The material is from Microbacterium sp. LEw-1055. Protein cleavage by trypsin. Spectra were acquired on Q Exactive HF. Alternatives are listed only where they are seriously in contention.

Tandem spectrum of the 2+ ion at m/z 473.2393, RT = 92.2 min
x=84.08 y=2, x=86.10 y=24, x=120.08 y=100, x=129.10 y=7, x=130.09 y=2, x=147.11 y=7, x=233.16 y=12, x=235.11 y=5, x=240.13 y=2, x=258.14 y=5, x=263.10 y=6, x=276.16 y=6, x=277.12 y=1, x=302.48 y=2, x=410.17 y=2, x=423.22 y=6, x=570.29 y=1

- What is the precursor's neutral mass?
  The neutral mass is 944.464 Da, from (m/z − 1.00728) × 2.

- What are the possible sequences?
  FLDFFEK (prob. 0.98)

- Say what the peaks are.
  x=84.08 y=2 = immonium K-NH3, x=86.10 y=24 = immonium L/I, x=120.08 y=100 = immonium F, x=129.10 y=7 = y_1-H2O, x=130.09 y=2 = y_1-NH3, x=147.11 y=7 = y_1, x=233.16 y=12 = a_2, x=235.11 y=5 = int DF-CO, x=240.13 y=2 = unknown, x=258.14 y=5 = y_2-H2O, x=263.10 y=6 = int DF, x=276.16 y=6 = y_2, x=277.12 y=1 = int FE, x=302.48 y=2 = unknown, x=410.17 y=2 = int DFF, x=423.22 y=6 = y_3, x=570.29 y=1 = y_4

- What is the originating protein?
  Alanine--tRNA ligase (alaS, A0A4Y3QL16, Microbacterium testaceum), residues 10 to 16 (shared; other genes: 1).

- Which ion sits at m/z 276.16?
  You are looking at y_2 at m/z 276.16, which corresponds to the last 2 residues (EK), charge 1+.

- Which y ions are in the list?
  y1, y2, y3 and y4.